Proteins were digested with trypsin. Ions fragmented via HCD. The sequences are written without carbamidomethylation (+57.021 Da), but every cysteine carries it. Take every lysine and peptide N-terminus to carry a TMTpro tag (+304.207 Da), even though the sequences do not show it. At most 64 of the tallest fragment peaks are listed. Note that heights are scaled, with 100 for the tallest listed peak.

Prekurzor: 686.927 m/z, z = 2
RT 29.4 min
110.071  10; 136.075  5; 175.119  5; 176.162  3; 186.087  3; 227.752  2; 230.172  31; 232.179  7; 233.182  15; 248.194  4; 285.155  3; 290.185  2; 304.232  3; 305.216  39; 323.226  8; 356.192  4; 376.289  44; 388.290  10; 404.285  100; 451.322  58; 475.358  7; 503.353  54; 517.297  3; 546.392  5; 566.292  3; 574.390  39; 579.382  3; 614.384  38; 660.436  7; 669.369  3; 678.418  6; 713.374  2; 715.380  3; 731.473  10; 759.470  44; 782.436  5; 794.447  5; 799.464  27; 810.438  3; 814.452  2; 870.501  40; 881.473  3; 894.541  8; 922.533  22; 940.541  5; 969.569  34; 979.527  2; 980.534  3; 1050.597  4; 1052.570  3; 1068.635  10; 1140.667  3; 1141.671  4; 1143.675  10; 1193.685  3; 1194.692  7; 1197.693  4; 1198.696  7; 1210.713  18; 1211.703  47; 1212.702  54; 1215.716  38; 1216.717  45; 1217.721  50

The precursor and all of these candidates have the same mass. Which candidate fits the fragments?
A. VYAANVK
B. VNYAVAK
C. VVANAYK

C, peptide VVANAYK.

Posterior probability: 85%
Identified fragments: 404.285: b1+, 451.322: y1+, 503.353: b2+, 376.289: a1+, 759.470: b5+, 870.501: y5+, 574.390: b3+, 305.216: whole tag, 614.384: y2+, 969.569: y6+, 799.464: y4+, 922.533: b6+, 731.473: a5+, 894.541: a6+, 475.358: a2+, 678.418: p-NH3++, 136.075: Imm-Y, 782.436: y4-NH3+, 546.392: a3+, 356.192: internal VANA, 285.155: internal VAN, 186.087: internal AN